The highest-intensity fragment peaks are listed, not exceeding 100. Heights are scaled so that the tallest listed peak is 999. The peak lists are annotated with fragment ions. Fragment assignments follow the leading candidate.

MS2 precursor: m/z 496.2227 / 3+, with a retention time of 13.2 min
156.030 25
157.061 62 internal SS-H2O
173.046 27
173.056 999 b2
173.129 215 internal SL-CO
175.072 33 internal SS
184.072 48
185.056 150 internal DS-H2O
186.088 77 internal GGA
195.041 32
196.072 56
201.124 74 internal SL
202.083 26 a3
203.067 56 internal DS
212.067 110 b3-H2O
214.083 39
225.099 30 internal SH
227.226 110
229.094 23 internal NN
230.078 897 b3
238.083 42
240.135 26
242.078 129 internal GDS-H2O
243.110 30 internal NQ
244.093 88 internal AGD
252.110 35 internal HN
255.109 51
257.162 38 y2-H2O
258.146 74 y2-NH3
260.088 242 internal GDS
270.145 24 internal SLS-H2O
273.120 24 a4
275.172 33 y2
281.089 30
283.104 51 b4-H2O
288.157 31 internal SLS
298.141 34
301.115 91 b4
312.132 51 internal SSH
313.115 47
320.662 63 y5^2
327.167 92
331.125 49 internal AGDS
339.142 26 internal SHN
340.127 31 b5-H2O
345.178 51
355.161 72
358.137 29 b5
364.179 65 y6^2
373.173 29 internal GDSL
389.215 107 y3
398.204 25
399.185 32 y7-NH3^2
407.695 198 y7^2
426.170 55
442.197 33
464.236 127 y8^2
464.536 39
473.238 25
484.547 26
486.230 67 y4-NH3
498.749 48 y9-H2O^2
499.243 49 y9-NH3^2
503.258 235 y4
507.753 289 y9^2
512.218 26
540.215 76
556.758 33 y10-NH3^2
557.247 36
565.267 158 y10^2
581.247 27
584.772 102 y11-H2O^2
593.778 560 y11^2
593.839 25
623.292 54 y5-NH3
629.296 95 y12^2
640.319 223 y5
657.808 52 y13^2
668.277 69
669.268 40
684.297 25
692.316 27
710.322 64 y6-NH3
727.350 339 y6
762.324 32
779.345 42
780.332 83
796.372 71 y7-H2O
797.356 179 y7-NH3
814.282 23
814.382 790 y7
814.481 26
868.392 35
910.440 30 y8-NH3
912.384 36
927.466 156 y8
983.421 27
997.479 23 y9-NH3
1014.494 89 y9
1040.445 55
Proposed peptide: DGGAGDSLSSHNNQK
P(correct): 0.99
Theoretical neutral mass: 1485.6444 Da | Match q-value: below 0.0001 | From protein: Microfibril-associated glycoprotein 4-like (LOC100334800, A0A2R8PYX8) | Protein's organism: Danio rerio | Precursor neutral mass: 1485.646 Da

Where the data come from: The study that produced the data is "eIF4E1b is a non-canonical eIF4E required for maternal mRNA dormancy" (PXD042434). Material from Danio rerio was analysed. Enzyme: trypsin. Fragmentation method: HCD.